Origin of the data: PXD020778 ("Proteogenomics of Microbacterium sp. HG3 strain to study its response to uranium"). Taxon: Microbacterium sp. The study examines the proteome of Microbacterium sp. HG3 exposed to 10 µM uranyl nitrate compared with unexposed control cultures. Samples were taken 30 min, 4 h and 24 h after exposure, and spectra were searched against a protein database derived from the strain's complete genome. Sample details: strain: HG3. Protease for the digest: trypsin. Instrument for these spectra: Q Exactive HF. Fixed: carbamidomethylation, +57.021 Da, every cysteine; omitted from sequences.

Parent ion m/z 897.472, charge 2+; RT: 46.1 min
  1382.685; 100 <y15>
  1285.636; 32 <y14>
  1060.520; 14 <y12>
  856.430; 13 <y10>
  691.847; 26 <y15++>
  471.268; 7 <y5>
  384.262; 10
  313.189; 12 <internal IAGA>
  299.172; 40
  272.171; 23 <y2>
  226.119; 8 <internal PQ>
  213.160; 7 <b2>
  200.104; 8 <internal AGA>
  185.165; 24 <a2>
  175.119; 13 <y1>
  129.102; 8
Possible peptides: {"VIAGAPPQGFGGAAEGAAPR": "90%"}
Theoretical neutral mass: 1792.9220 Da | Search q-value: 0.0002 | Observed mass: 1792.929 Da